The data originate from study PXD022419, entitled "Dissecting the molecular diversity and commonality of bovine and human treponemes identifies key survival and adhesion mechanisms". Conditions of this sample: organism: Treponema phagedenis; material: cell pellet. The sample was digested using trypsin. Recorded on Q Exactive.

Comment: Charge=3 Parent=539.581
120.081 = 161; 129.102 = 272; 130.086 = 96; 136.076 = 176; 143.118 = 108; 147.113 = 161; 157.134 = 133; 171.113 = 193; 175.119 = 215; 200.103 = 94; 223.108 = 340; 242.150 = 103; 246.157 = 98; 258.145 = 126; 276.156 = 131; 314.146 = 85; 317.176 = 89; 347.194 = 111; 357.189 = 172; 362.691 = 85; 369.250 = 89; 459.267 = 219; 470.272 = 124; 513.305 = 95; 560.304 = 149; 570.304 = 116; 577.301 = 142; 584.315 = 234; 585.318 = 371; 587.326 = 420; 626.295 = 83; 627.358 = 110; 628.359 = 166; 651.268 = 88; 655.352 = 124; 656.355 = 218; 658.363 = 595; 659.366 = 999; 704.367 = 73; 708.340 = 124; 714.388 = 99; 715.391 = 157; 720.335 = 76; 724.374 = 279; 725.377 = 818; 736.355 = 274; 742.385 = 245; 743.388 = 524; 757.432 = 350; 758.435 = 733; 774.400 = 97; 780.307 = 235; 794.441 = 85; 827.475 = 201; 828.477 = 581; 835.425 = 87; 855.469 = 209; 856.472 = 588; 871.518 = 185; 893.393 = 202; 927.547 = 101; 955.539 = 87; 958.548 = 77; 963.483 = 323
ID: FKVDYDEC(cam)GLNEK 0.90
Chemical formula: C70H105N17O25S
Monoisotopic mass: 1615.7188 Da
Explained intensity: 10%
Backbone bonds with an ion: 4 of 12
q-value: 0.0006
Measured neutral mass: 1615.721 Da
Stretches of unproven order: F1-E7, G9-N11
What each peak is:
- 120.081: imm(F)
- 129.102: y(1)-H2O
- 130.086: y(1)-NH3
- 136.076: imm(Y)
- 147.113: y(1)
- 258.145: y(2)-H2O
- 276.156: y(2)
- 560.304: y(5)
- 720.335: y(6)